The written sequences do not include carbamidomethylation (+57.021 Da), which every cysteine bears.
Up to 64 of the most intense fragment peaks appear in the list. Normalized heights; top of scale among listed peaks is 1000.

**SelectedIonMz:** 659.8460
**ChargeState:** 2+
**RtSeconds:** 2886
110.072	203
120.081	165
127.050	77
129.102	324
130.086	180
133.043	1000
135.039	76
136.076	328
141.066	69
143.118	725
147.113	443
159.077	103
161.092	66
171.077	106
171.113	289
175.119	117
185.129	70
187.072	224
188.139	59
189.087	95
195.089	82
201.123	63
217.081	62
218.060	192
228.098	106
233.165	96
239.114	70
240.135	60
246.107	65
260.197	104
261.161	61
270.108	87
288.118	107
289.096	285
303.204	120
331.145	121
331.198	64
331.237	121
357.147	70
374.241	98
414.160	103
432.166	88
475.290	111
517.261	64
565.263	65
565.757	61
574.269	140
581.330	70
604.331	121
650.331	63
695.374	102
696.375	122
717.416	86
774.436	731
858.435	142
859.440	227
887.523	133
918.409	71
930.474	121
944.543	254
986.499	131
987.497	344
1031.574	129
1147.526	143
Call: ADTSGIGLETAGVK (confident)
Calculated mass: 1317.6776 Da; Precursor mass error: -0.1 ppm; Intensity explained: 34%; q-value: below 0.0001; Taxon: Ectocarpus siliculosus; Neutral mass: 1317.677 Da; Order not shown by the fragments: A1-D2, G12-V13
Explained peaks:
ion	m/z
y1	147.113
y3	303.204
y4	374.241
y5	475.290
y6	604.331
y7	717.416
y8	774.436
y9	887.523
y10	944.543
y11	1031.574
b2	187.072
b3	288.118
y1-H2O	129.102
y1-NH3	130.086
b3-H2O	270.108
b5-H2O	414.160
a2	159.077
int. TSG-H2O	228.098
int. TSG	246.107
Probably mixed in: GLCGAYNSYAIK, 2+, precursor 658.82. Ions: b2 171.113, y2 260.197, b3 331.145, y3 331.237, y5 581.330, y6 695.374, y7 858.435, y9 986.499

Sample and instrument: Sample origin: Ectocarpus siliculosus. Recorded for this sample: strain: Ec32; material: histones from isolated nuclei; extract: acid-extracted histones, SDS-PAGE gel band, protease digest. Proteins were digested with trypsin. Spectra were acquired by HCD fragmentation; the instrument was Q Exactive HF-X.